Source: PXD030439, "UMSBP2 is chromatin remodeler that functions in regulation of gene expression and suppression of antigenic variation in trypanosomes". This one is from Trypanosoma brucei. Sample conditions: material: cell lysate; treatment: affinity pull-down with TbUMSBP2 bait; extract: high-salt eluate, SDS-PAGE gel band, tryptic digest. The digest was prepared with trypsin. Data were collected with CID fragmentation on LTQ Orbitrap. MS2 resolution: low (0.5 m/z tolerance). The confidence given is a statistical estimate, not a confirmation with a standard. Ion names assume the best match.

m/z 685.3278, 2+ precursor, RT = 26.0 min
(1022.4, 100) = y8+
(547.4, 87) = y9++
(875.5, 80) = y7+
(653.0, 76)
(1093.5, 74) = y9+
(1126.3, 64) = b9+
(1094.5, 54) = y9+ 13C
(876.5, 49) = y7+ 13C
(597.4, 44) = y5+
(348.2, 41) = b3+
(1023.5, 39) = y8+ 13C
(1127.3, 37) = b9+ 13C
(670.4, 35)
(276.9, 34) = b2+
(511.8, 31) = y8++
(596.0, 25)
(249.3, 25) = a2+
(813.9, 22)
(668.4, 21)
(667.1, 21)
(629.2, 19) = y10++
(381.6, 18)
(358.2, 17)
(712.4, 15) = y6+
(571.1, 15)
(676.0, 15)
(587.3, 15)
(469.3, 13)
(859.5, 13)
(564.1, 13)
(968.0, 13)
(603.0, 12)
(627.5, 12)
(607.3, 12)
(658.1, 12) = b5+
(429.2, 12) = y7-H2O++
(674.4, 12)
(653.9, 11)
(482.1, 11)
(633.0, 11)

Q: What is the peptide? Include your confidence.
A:
- LYAFYDSEHPK (0.99)